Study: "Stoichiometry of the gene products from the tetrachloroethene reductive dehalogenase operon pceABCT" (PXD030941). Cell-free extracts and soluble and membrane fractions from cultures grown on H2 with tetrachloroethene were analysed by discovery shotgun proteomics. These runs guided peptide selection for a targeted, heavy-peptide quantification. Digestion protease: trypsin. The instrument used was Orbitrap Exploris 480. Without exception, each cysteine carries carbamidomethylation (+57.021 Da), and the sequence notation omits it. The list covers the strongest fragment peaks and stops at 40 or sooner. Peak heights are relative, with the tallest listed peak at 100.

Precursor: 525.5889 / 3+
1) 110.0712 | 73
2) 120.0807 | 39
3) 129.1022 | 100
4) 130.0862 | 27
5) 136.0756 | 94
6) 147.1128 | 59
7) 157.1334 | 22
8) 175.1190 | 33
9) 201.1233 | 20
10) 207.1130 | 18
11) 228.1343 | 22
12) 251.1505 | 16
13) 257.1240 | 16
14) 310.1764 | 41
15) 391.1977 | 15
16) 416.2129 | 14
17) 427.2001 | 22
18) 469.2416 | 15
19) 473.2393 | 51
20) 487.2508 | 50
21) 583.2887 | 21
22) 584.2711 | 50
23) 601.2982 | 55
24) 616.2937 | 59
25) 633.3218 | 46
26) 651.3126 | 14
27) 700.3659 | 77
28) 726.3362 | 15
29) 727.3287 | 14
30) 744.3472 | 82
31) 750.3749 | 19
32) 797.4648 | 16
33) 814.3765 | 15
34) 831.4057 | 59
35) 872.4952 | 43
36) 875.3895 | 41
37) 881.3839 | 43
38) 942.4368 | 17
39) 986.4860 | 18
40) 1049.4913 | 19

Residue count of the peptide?
Its length is 13 residues.

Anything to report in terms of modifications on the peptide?
Nope.

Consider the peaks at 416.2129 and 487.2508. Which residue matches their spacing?
gap=71.0379; residue=alanine (A); residue mass=71.0371

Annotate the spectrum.
y1-H2O = 129.1022, y1-NH3 = 130.0862, imm Y = 136.0756, y1 = 147.1128, internal VQ = 228.1343, y2 = 310.1764, internal VQY = 391.1977, b4 = 416.2129, b5-H2O = 469.2416, y3 = 473.2393, b5 = 487.2508, y4-H2O = 583.2887, y4-NH3 = 584.2711, y4 = 601.2982, b6 = 616.2937, y5 = 700.3659, b7-H2O = 726.3362, b7-NH3 = 727.3287, b7 = 744.3472, y6-NH3 = 814.3765, y6 = 831.4057, b8 = 875.3895, y7-NH3 = 942.4368

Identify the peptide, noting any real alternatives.
KGTEAEQMVQYYK
Posterior probability: 99%

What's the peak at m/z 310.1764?
m/z 310.1764 is assigned as y2, that is, the last 2 residues (YK), charge 1+.

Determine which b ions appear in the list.
b4, b5, b6, b7 and b8.

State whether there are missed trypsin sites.
1, namely after K1.

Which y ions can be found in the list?
y1, y2, y3, y4, y5 and y6.